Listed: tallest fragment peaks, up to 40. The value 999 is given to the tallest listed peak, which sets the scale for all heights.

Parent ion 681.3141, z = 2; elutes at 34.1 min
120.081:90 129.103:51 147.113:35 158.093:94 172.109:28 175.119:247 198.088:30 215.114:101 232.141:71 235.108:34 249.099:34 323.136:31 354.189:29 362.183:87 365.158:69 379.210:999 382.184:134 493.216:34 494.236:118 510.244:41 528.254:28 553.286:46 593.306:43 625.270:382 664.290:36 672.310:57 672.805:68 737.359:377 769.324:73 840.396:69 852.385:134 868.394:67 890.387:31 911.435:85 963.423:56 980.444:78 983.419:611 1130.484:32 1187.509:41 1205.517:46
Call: [-17.0265]-QNRQDGSVDFGR
Match confidence: 99%
Runners-up: nothing close
Modifications: cyclisation to pyroglutamate on the N-terminus
Theoretical neutral mass: 1360.6120 Da
Precursor error: +1.2 ppm
Explained intensity: 90%
Bond coverage: 8 of 11
Residues the ladder does not order: Q1-R3, G6-S7
Fragment assignments: Imm-F 120.081 | y1-NH3 158.093 | y1 175.119 | a2 198.088 | y2-NH3 215.114 | y2 232.141 | a3 354.189 | y3-NH3 362.183 | b3-NH3 365.158 | y3 379.210 | b3 382.184 | b4-NH3 493.216 | y4 494.236 | b4 510.244 | y5 593.306 | b5 625.270 | precursor-H2O 2+ 672.310 | precursor-NH3 2+ 672.805 | y7 737.359 | b7 769.324 | a8 840.396 | y8 852.385 | b8 868.394 | y9-NH3 963.423 | y9 980.444 | b9 983.419 | b10 1130.484 | b11 1187.509

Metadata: Species of origin: Homo sapiens. Fragmentation mode: HCD.